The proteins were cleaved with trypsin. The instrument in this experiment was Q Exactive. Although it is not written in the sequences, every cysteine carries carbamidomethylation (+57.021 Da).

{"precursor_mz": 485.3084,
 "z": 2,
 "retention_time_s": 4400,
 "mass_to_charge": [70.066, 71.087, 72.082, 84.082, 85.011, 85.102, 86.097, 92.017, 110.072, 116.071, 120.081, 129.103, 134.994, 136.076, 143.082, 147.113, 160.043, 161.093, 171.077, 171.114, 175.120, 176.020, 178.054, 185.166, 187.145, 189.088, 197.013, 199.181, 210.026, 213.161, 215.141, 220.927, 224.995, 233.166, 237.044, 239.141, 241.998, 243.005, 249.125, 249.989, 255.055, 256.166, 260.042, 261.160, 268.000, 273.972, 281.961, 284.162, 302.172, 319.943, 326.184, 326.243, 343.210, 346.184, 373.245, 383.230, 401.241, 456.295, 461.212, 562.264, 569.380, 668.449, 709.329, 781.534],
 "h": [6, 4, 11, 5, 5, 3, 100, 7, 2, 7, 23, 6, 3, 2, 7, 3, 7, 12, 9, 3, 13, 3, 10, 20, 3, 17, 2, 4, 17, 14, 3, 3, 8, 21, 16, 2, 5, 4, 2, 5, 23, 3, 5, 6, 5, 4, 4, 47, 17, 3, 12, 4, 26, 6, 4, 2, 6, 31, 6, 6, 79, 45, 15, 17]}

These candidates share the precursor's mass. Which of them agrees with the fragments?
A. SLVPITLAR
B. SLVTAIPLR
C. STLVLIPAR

STLVLIPAR (C). The b and y ion matches total 1 for A, 3 for B and 9 for C.

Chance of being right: 0.99
Fragment ions: 175.12: y1 | 343.21: y3 | 456.30: y4 | 569.38: y5 | 668.45: y6 | 781.53: y7 | 189.09: b2 | 302.17: b3 | 401.24: b4 | 326.18: y3-NH3 | 171.08: b2-H2O | 284.16: b3-H2O | 383.23: b4-H2O | 161.09: a2 | 373.25: a4 | 185.17: int LV-CO | 187.15: int TL-CO | 213.16: int LV | 215.14: int TL | 326.24: int LVL | 70.07: imm P | 72.08: imm V | 86.10: imm L/I